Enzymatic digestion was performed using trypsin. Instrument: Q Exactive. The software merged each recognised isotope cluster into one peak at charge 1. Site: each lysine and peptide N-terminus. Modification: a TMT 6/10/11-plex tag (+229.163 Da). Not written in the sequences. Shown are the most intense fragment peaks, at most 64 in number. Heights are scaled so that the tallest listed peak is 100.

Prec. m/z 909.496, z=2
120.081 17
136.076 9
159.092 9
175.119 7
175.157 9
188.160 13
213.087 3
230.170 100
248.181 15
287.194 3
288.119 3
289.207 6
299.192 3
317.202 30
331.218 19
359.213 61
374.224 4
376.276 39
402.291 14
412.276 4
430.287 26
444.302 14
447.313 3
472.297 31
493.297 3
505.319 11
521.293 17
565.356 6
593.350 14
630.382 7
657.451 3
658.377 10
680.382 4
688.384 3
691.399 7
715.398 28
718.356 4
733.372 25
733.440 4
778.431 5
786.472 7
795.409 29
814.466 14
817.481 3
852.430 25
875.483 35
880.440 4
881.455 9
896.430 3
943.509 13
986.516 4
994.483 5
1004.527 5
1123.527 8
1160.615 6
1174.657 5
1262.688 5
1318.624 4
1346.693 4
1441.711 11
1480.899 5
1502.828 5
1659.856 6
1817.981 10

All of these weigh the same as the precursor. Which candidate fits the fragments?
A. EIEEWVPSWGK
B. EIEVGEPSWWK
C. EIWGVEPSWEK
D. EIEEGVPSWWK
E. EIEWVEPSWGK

C

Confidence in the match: 0.99
Interpreted peaks:
imm. W	159.09
whole tag	230.17
a1+	331.22
b1+	359.21
y1+	376.28
a2+	444.30
b2+	472.30
y2+	505.32
a3+	630.38
b3+	658.38
y3+	691.40
b4+	715.40
y4+	778.43
a5+	786.47
b5+	814.47
y5+	875.48
b6+	943.51
y6-H2O+	986.52
y6+	1004.53
y8+	1160.62
y9+	1346.69
parent+	1817.98